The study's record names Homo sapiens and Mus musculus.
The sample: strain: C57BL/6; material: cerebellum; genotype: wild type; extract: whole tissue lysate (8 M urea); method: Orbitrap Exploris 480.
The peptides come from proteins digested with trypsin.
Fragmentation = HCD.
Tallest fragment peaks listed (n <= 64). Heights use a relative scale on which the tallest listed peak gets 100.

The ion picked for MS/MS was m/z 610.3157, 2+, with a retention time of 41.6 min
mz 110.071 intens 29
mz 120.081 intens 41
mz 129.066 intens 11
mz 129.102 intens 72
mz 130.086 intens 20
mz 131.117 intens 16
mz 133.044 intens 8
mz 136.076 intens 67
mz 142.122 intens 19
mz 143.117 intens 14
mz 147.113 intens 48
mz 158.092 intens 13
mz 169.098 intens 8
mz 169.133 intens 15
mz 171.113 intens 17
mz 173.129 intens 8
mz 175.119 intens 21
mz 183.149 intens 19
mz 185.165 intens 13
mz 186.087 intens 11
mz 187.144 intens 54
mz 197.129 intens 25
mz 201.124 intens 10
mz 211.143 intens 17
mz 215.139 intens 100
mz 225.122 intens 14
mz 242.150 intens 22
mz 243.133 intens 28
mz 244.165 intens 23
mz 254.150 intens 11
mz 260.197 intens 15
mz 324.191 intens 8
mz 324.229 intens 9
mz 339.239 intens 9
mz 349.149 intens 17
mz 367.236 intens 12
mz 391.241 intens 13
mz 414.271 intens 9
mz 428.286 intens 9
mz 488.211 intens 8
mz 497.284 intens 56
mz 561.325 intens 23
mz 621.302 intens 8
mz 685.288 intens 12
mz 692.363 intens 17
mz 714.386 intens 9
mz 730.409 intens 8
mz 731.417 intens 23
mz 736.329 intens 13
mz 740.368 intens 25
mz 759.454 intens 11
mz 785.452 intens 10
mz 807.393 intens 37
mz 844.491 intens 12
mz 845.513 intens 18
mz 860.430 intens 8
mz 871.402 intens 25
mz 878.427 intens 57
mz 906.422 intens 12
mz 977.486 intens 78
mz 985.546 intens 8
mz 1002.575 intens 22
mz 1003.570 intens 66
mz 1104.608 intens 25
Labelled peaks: 129.102 = y1-H2O, 130.086 = y1-NH3, 147.113 = y1, 215.139 = a2, 225.122 = b2-H2O, 243.133 = b2, 260.197 = y2, 324.191 = b3-H2O, 391.241 = y3, 692.363 = y6, 807.393 = y7, 878.427 = y8, 977.486 = y9
Putative IDs:
1. EIVADSDVMLK, 0.99
Formula: C52H90N12O19S
Explained intensity: 35%
Measured neutral mass: 1218.617 Da